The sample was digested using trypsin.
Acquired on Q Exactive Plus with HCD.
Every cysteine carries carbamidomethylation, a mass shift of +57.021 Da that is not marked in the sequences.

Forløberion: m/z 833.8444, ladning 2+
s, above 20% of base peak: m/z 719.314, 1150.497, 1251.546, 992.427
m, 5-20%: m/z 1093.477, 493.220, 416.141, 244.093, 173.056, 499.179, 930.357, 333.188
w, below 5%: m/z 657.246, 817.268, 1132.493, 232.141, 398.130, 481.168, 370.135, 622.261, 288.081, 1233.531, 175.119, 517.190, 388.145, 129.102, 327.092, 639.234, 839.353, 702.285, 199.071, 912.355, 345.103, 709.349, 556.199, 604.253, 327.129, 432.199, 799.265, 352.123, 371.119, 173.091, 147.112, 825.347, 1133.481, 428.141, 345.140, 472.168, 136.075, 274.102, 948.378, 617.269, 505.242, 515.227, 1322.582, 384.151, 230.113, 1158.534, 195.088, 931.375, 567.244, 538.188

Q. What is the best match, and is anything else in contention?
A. GDDGATGTCIPECTGR
Reliability: 99%

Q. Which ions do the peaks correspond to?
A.
* 173.056 = b2+
* 173.091 = internal-AT
* 175.119 = y1+
* 230.113 = internal-GAT
* 232.141 = y2+
* 244.093 = internal-DGA
* 288.081 = b3+
* 327.092 = b4-H2O+
* 333.188 = y3+
* 345.103 = b4+
* 345.140 = internal-DGAT
* 388.145 = a5+
* 398.130 = b5-H2O+
* 416.141 = b5+
* 493.220 = y4+
* 499.179 = b6-H2O+
* 517.190 = b6+
* 556.199 = b7-H2O+
* 567.244 = y10-NH3++
* 604.253 = y5-H2O+
* 617.269 = y11-H2O++
* 622.261 = y5+
* 657.246 = b8-H2O+
* 702.285 = y6-NH3+
* 719.314 = y6+
* 930.357 = b10-H2O+
* 948.378 = b10+
* 992.427 = y8+
* 1093.477 = y9+
* 1132.493 = y10-H2O+
* 1133.481 = y10-NH3+
* 1150.497 = y10+
* 1233.531 = y11-H2O+
* 1251.546 = y11+
* 1322.582 = y12+

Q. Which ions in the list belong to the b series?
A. b2, b3, b4, b5, b6 and b10.

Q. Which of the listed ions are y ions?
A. y1, y2, y3, y4, y5, y6, y8, y9, y10, y11 and y12.

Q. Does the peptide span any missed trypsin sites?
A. No.

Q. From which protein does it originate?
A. VSP (GL50803_00137707, A8BBH5, Giardia intestinalis), residues 354 to 369; it is shared, with other genes numbering 1.